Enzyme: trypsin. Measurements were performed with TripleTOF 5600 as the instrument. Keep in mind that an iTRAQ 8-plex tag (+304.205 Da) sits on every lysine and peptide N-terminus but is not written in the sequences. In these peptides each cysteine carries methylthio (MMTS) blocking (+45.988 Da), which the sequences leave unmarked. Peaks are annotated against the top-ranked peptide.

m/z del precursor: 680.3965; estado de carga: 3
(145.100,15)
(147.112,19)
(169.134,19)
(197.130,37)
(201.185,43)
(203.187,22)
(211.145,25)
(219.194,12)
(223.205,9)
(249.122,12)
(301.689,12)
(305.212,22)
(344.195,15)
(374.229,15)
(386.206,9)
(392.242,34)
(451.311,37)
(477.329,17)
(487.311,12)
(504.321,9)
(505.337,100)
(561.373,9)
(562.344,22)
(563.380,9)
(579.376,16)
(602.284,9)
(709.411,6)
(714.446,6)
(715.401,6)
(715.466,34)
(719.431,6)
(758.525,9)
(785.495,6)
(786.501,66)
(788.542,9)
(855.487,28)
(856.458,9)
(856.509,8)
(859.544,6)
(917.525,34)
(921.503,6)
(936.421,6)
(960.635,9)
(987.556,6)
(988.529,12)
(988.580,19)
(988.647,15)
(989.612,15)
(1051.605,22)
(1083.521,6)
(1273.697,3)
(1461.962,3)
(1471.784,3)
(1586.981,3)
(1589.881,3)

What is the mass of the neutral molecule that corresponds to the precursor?
The m/z less the proton mass (1.00728), all multiplied by 3, is 2038.168 Da.

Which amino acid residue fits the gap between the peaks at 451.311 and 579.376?
Gap 128.065: glutamine (Q), residue mass 128.059.

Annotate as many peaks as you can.
451.31 y1 +K, 579.38 y2 +Q, 855.49 y4 +FE, 1051.61 y6 +PV, 392.24 b1 +S, 505.34 b2 +I, 715.47 b4 +PL, 786.50 b5 +A, 988.58 b7 +MA, 562.34 y2-NH3, 487.31 b2-H2O, 477.33 a2, 169.13 int PV-CO, 197.13 int PV, 211.15 int IP, 344.20 int PVF, 305.21 tag ion

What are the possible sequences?
SIPLAMAPVFEQK
Match probability: 99%
Competing matches: none found